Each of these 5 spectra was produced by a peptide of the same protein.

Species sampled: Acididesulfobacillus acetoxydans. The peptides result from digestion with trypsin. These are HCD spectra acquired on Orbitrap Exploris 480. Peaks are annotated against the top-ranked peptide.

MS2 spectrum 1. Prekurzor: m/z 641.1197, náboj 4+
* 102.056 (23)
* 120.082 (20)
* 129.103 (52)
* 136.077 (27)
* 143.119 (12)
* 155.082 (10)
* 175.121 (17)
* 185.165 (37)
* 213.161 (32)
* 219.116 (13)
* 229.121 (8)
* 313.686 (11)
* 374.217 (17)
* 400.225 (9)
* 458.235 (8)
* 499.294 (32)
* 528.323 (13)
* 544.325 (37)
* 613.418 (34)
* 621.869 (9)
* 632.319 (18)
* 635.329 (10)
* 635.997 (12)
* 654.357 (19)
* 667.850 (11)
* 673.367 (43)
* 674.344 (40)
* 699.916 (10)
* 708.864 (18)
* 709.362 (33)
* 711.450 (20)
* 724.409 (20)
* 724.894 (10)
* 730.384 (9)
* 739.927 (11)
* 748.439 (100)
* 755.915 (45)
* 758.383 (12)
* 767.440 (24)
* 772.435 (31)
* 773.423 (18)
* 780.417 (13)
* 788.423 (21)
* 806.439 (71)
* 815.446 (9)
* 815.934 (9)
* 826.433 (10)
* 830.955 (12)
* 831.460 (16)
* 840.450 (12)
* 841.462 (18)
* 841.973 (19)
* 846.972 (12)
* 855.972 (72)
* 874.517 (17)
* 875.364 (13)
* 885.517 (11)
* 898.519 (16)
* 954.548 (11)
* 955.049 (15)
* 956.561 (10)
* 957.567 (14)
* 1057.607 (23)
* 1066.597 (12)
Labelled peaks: 175.121 [y1 +R]; 374.217 [y3 +AQ]; 544.325 [y5 +GL]; 673.367 [y6 +E]; 772.435 [y7 +V]; 885.517 [y8 +I]; 956.561 [y9 +A]; 1057.607 [y10 +T]; 621.869 [y12(2+) +GK]; 699.916 [y14(2+) +GV]; 748.439 [y15(2+) +P]; 499.294 [y15(3+)]; 841.462 [y17(2+) +GE]; 954.548 [y19(2+) +LI]; 458.235 [b4]; 654.357 [b6 +PV]; 767.440 [b7 +L]; 1066.597 [b10 +IGE]; 739.927 [y15-17(2+)]; 102.056 [E immonium]; 955.049 [y19(2+) 13C]
Suggested sequence: TKNNPVLIGEPGVGKTAIVEGLAQR, 0.99

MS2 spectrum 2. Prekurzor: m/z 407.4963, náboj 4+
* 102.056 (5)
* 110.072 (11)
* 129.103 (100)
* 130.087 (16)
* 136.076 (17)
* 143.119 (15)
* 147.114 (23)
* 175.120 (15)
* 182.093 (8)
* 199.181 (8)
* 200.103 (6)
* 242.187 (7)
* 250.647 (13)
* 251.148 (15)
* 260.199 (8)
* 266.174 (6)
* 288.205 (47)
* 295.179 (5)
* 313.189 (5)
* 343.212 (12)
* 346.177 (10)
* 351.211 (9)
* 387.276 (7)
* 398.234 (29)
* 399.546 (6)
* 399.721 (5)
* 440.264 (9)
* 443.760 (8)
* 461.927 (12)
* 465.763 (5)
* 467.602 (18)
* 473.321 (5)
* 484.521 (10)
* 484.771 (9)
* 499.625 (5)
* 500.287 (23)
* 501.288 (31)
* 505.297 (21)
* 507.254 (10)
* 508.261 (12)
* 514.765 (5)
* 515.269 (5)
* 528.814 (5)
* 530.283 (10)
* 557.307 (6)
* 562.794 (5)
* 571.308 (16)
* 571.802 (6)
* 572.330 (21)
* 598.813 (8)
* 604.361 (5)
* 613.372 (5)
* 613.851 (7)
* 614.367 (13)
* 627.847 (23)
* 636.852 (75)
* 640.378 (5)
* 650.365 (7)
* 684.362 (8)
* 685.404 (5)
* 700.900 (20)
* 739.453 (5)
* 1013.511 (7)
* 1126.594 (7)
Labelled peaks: 147.114 [y1 +K]; 260.199 [y2 +L]; 443.760 [y7(2+)]; 528.814 [y9(2+) +GL]; 572.330 [y10(2+) +S]; 636.852 [y11(2+) +E]; 700.900 [y12(2+) +K]; 467.602 [y12(3+)]; 505.297 [y13(3+) +L]; 627.847 [b11(2+)]; 129.103 [y1-18]; 130.087 [y1-17]; 242.187 [y2-18]; 199.181 [a2]; 102.056 [E immonium]
Suggested sequence: ILKESGLNRENLLK, 0.99

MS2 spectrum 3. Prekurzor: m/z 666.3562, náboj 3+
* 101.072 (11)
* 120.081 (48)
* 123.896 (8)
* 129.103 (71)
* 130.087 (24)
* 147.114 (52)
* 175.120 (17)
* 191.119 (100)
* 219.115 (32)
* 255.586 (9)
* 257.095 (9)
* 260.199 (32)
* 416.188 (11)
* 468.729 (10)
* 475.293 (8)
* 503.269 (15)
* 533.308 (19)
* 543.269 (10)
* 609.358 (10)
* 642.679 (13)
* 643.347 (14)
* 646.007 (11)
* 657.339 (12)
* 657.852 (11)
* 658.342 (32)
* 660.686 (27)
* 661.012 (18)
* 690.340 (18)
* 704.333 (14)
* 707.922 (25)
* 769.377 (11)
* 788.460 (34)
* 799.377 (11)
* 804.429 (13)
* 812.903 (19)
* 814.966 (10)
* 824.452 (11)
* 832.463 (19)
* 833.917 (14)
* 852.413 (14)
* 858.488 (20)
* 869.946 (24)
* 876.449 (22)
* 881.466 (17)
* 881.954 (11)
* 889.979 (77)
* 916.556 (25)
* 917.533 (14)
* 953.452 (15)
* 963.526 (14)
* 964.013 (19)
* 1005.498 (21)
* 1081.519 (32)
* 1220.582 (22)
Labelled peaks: 147.114 [y1 +K]; 260.199 [y2 +I]; 788.460 [y7]; 916.556 [y8 +K]; 832.463 [y14(2+)]; 889.979 [y15(2+) +D]; 963.526 [y16(2+) +F]; 642.679 [y16(3+)]; 219.115 [b2 +AF]; 852.413 [b7]; 953.452 [b8 +T]; 1081.519 [b9 +Q]; 812.903 [b14(2+)]; 129.103 [y1-18]; 130.087 [y1-17]; 881.466 [y15-17(2+)]; 704.333 [b12-17(2+)]; 191.119 [a2]; 660.686 [precursor-17(3+)]; 101.072 [Q immonium]; 120.081 [F immonium]
Suggested sequence: AFDTNRFTQKSQEAIIK, 0.99

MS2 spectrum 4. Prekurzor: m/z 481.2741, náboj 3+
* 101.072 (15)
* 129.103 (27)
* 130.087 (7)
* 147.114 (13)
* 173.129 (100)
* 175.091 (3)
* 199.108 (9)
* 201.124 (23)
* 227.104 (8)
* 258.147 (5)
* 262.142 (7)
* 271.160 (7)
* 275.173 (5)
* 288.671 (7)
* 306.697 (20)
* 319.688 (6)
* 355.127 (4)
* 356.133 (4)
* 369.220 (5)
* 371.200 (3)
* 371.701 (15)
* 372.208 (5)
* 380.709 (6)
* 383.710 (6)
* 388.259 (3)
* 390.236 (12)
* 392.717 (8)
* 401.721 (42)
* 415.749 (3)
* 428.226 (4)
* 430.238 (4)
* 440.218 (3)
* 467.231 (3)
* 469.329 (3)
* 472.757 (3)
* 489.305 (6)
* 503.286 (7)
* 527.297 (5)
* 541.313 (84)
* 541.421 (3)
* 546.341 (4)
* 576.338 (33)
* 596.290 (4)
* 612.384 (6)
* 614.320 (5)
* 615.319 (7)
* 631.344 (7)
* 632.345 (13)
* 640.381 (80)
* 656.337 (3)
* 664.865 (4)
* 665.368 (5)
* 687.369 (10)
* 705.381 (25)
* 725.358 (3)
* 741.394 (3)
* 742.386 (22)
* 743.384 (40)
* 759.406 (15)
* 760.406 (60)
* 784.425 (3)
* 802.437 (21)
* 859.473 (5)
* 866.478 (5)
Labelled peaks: 147.114 [y1 +K]; 262.142 [y2 +D]; 390.236 [y3 +K]; 489.305 [y4 +V]; 576.338 [y5 +S]; 288.671 [y5(2+)]; 705.381 [y6 +E]; 802.437 [y7 +P]; 401.721 [y7(2+)]; 664.865 [y12(2+)]; 541.313 [b5]; 271.160 [b5(2+)]; 640.381 [b6 +V]; 369.220 [b7(2+) +P]; 866.478 [b8 +E]; 129.103 [y1-18]; 130.087 [y1-17]; 687.369 [y6-18]; 784.425 [y7-18]; 392.717 [y7-18(2+)]; 612.384 [a6]; 199.108 [int(PE-28)]; 227.104 [int(PE)]; 428.226 [int(VRGD)]; 665.368 [y12(2+) 13C]
Suggested sequence: IVRGDVPESVKDK, 0.99
Probably mixed in: TVQQDLQK, charge 2, m/z 480.26; its peaks: 201.124 [b2]; 275.173 [y2]; 388.259 [y3]; 503.286 [y4]; 631.344 [y5]; 759.406 [y6]

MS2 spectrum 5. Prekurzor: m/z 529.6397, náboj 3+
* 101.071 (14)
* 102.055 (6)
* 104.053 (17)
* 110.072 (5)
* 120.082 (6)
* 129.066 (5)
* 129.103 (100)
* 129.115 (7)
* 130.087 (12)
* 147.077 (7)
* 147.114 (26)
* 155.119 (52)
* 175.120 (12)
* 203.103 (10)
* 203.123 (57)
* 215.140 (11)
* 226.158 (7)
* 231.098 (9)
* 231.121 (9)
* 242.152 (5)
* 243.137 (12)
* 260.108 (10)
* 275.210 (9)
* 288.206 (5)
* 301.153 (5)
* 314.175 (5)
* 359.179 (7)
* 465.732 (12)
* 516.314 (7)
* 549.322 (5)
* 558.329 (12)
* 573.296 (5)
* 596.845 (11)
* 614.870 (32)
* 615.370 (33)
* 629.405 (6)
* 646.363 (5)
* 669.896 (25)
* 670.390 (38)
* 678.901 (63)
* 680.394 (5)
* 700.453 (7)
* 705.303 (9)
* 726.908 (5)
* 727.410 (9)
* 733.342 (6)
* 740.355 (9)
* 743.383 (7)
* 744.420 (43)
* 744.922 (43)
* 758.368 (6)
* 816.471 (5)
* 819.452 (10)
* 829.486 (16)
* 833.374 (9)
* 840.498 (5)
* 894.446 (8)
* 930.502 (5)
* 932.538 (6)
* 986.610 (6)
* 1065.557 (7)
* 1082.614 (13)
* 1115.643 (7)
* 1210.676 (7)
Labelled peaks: 147.114 [y1 +K]; 275.210 [y2 +K]; 986.610 [y8]; 1115.643 [y9 +E]; 558.329 [y9(2+)]; 614.870 [y10(2+) +L]; 678.901 [y11(2+) +Q]; 744.420 [y12(2+) +M]; 231.121 [b2 +VM]; 359.179 [b3 +Q]; 129.103 [y1-18]; 130.087 [y1-17]; 549.322 [y9-18(2+)]; 669.896 [y11-18(2+)]; 670.390 [y11-17(2+)]; 203.123 [a2]; 314.175 [int(EAL)]; 101.071 [Q immonium]; 102.055 [E immonium]; 104.053 [M immonium]; 129.115 [R immonium]; 615.370 [y10(2+) 13C]; 744.922 [y12(2+) 13C]
Suggested sequence: VMQLEIEREALKK, 0.99

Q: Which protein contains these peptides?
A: Chaperone protein ClpB (clpB, A0A8S0WGE1).

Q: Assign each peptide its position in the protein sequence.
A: AFDTNRFTQKSQEAIIK (2-18), ILKESGLNRENLLK (128-141), TKNNPVLIGEPGVGKTAIVEGLAQR (201-225), IVRGDVPESVKDK (226-238), VMQLEIEREALKK (421-433).

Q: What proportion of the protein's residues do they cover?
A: They account for 82 of the protein's 865 residues (9%).